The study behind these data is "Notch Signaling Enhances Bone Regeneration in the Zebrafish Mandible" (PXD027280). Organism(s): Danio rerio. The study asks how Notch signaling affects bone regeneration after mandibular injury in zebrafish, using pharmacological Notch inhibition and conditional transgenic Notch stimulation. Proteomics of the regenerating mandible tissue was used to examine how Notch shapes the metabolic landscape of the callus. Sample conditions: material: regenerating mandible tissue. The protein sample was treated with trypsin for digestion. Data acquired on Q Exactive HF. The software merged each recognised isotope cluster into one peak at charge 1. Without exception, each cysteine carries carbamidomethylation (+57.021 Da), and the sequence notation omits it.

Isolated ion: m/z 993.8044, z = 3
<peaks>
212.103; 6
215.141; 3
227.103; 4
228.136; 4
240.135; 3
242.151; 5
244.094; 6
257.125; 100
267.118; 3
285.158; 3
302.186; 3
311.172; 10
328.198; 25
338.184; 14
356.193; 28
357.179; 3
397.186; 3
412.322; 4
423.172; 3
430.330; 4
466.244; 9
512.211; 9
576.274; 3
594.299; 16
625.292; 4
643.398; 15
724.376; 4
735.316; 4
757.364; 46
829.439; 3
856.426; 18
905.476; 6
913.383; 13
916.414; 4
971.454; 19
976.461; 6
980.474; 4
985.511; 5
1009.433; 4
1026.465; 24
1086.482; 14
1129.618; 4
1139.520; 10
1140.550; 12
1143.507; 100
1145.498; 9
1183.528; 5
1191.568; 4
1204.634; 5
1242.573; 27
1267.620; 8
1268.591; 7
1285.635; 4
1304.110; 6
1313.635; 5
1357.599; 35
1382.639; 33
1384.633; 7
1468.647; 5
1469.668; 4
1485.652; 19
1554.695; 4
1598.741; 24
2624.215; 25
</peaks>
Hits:
  ANAVPGNQDLCQILQDVGDDVYQQYR: 99%
Molecular formula: C126H195N37O45S | Calculated monoisotopic mass: 2978.3828 Da | Precursor mass error: +2.9 ppm | Share of listed intensity explained: 68% | Bond coverage: 15 of 25 | Observed mass: 2978.391 Da | Residues the ladder does not order: A1-A3, P5-L10, C11-I13, Y25-R26
Fragment matches: 257.125 b3, 1143.507 y9, 757.364 y5, 1357.599 y11, 356.193 b4, 1242.573 y10, 328.198 a4, 2624.215 y22, 1598.741 y13, 971.454 y7, 1485.652 y12, 856.426 y6, 594.299 y4, 1086.482 y8, 338.184 y2, 466.244 y3, 512.211 int. PGNQD, 1304.110 y22-NH3^2+, 244.094 int. QD, 242.151 int. QI, 1468.647 y12-NH3, 625.292 int. PGNQDL, 980.474 b10, 357.179 int. QDL, 285.158 int. NAV